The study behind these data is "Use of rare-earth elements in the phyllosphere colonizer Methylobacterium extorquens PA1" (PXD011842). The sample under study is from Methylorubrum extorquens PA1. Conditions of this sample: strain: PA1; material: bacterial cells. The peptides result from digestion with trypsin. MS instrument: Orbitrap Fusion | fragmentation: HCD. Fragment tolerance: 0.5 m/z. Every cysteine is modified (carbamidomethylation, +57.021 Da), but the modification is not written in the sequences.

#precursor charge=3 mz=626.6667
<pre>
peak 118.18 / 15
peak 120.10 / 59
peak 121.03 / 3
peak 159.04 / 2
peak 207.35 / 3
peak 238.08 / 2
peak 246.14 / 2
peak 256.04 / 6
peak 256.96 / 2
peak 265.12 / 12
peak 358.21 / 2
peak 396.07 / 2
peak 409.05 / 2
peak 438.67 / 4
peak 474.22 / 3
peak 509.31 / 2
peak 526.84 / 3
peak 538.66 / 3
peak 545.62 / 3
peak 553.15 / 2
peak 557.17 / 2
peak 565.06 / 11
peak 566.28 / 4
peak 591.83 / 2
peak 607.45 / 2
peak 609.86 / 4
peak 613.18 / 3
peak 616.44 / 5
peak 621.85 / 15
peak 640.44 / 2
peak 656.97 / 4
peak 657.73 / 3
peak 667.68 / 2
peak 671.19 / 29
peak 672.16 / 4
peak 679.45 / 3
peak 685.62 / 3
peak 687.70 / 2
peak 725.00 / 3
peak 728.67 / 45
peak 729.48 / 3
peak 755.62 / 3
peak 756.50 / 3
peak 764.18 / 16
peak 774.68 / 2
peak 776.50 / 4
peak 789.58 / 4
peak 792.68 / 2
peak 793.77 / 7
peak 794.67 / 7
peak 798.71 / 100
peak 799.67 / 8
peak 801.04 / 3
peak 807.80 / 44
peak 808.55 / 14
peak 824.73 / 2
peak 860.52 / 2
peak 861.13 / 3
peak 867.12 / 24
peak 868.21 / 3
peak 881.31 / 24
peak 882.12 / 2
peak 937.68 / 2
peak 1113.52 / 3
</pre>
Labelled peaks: {"118.18": "y1 +V", "265.12": "y2 +F", "565.06": "b10^2", "671.19": "b12^2 +LV", "728.67": "b13^2 +D", "764.18": "b14^2 +A", "807.80": "b15^2 +S", "881.31": "b16^2 +F", "798.71": "b15-18^2", "120.10": "imm F"}
Hits: {"SFRGGRLEPQLVDASFV": "99%"}
Modified residues: none | Monoisotopic mass: 1876.9795 Da | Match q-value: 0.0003 | From protein: Methenyltetrahydromethanopterin cyclohydrolase (mch, A0A1P8QVI0) | Protein's organism: Methylorubrum extorquens | Neutral mass: 1876.978 Da | Residues the ladder does not order: S1-Q10, L11-V12